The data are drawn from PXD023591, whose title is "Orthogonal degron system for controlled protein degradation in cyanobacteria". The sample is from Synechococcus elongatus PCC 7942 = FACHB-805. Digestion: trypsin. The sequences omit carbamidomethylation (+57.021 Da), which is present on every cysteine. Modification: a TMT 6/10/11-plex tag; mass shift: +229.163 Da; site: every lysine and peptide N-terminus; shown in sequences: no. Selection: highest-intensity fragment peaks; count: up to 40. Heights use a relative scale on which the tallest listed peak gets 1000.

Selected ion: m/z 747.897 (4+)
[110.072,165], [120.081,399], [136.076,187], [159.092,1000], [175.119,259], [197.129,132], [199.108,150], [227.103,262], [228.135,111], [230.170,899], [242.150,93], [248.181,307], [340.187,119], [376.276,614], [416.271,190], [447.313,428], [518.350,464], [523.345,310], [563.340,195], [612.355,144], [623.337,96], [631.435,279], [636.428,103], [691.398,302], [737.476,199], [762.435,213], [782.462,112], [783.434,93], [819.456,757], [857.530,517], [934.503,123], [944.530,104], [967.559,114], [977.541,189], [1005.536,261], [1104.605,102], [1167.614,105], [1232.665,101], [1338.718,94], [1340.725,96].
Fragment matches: [(159.092, "imm. W"), (230.170, "intact tag"), (819.456, "b6"), (376.276, "y1"), (857.530, "y6"), (518.350, "y3"), (447.313, "y2"), (120.081, "imm. F"), (691.398, "b4"), (631.435, "y4"), (227.103, "int PE"), (1005.536, "b7"), (762.435, "b5"), (563.340, "b3"), (416.271, "b2"), (977.541, "a7"), (199.108, "int PE-CO"), (340.187, "int PEL"), (228.135, "int VQ"), (1104.605, "b8"), (1232.665, "b9"), (242.150, "int QL")]
Best hit: SVFQAGWVQLQDDWNQPELAAK
Posterior probability: 0.99
Modifications: only the fixed ones | Monoisotopic mass: 2987.5547 Da | Bonds covered: 13 of 21 | Protein's organism: Synechococcus sp. | Precursor neutral mass: 2987.559 Da